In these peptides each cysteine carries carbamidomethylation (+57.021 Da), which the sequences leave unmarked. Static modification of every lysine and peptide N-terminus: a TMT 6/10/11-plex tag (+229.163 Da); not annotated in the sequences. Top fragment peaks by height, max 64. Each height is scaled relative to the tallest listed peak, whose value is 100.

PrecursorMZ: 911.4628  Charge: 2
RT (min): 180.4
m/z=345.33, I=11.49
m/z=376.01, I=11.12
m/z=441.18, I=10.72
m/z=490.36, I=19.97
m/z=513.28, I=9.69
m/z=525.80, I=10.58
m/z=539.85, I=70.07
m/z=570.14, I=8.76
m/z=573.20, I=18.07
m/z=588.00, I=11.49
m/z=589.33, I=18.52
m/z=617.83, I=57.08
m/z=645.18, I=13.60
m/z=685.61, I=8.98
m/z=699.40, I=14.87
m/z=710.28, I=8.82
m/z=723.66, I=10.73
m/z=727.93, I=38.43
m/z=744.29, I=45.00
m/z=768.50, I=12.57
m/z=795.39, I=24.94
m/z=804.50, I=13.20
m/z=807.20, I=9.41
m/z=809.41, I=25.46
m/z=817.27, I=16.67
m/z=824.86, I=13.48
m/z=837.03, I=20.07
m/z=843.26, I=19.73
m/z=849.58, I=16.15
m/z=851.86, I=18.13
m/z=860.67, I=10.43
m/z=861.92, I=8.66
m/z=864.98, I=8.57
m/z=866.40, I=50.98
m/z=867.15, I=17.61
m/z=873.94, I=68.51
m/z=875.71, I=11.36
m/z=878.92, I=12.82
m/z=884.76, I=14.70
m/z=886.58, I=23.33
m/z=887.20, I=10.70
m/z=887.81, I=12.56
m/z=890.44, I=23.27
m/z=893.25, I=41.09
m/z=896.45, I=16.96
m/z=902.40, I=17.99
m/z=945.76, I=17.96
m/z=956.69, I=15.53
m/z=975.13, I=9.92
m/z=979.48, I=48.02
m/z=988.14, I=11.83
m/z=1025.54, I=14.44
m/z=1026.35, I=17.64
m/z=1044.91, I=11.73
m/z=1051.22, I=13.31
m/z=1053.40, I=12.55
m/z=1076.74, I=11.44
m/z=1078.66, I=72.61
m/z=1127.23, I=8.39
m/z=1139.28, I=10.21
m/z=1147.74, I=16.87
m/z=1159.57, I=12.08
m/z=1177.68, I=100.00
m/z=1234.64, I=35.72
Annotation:
y(6)	645.18
y(7)	744.29
y(8)	843.26
b(3)	573.20
b(4)	710.28
b(6)	866.40
b(7)	979.48
b(8)	1078.66
b(8)++	539.85
b(9)	1177.68
b(10)	1234.64
b(10)++	617.83
b(12)++	727.93
b(14)++	873.94
y(5)-H2O	570.14
b(9)-H2O	1159.57
p-H2O++	902.40
Rank 1: DLDHGVLVVGYGYEG (confidence 0.99)
PTMs: only the fixed ones
Chemical formula: C80[13C]4H125N18[15N]O26
Monoisotopic mass: 1820.9148 Da
Precursor error: -2.0 ppm
Intensity explained: 50%
Cleavages seen: 9 of 14
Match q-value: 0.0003
From protein: Procathepsin L (Ctsl, P07154)
Residues: 273-287
Peptide ends: one end was not made by the enzyme

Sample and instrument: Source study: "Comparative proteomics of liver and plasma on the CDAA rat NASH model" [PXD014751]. The sample was sourced from Rattus norvegicus. Proteolytic enzyme: trypsin. Setup: Orbitrap Fusion Lumos, CID. Fragment tolerance: 0.5 m/z.